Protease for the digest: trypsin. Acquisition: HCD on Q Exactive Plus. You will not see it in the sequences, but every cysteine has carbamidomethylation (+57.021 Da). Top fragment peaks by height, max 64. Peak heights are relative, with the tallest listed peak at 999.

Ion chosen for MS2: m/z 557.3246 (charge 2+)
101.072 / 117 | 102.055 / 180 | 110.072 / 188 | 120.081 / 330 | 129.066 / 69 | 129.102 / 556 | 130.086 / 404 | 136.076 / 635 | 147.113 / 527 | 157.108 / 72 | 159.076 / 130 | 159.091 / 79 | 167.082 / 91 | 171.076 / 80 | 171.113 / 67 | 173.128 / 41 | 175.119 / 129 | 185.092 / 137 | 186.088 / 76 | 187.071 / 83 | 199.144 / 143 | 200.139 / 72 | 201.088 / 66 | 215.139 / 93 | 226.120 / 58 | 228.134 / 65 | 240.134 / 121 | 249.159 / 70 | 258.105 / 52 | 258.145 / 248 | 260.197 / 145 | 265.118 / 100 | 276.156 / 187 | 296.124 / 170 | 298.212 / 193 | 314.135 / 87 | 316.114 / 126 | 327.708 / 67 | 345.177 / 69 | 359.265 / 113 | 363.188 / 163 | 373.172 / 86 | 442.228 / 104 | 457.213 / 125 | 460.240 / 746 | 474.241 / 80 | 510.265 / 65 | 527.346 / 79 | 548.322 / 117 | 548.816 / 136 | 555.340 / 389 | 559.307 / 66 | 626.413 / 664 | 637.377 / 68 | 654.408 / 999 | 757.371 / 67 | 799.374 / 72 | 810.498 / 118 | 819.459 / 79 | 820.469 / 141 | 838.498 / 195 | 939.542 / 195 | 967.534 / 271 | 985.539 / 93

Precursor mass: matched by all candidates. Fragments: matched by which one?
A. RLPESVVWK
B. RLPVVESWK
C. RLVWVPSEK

C fits best. The counts of b and y ions that match are 2 for A, 2 for B and 10 for C.

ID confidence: 0.99
Peaks accounted for: E immonium (102.055), y1-H2O (129.102), y1-NH3 (130.086), y1 (147.113), W immonium (159.091), int(PS-H2O) (167.082), int(PS) (185.092), y2-H2O (258.145), y2 (276.156), int(PSE-H2O) (296.124), int(PSE) (314.135), b5++ (327.708), y3-H2O (345.177), y3 (363.188), y4-H2O (442.228), y4 (460.240), a4 (527.346), parent-H2O++ (548.322), parent-NH3++ (548.816), b4 (555.340), y5 (559.307), a5 (626.413), b5-NH3 (637.377), b5 (654.408), a7 (810.498), b7 (838.498), a8 (939.542), b8 (967.534)